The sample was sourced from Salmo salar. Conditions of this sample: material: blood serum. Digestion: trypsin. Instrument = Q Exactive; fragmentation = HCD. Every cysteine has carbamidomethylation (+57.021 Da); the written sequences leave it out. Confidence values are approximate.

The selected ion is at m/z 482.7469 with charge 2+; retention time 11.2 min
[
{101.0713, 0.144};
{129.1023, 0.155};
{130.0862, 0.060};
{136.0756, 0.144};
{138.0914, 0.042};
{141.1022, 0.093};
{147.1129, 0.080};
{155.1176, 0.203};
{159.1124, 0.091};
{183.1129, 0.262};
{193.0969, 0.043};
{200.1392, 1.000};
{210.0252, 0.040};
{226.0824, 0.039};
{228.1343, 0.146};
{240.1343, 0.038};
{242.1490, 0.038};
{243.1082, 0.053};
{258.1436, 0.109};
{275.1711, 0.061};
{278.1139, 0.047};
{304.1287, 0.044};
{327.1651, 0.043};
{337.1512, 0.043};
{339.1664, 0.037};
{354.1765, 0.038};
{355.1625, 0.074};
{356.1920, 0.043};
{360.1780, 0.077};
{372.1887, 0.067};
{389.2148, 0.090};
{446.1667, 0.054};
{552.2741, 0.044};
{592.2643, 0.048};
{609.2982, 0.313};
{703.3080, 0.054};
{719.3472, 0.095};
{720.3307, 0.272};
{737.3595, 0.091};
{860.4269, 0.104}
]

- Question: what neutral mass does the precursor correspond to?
  963.479 Da, from (m/z − 1.00728) × 2.

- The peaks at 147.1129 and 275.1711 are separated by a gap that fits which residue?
  Gap 128.0582: glutamine (Q), residue mass 128.0586.

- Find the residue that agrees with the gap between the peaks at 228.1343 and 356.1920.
  The interval measures 128.0577 and matches glutamine (Q), residue mass 128.0586.

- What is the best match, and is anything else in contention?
  NLQGYNQK [almost certain, 99%]

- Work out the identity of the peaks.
  m/z 200.1392: a2+
m/z 609.2982: y5+
m/z 720.3307: y6-NH3+
m/z 129.1023: y1-H2O+
m/z 228.1343: b2+
m/z 136.0756: imm Y
m/z 101.0713: imm Q
m/z 258.1436: y2-NH3+
m/z 737.3595: y6+
m/z 389.2148: y3+
m/z 147.1129: y1+
m/z 372.1887: y3-NH3+
m/z 275.1711: y2+
m/z 130.0862: y1-NH3+
m/z 243.1082: internal-NQ
m/z 278.1139: internal-YN
m/z 552.2741: y4+
m/z 356.1920: b3+
m/z 242.1490: internal-LQ
m/z 339.1664: b3-NH3+

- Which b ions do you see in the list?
  b2 and b3.

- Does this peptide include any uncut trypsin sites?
  None.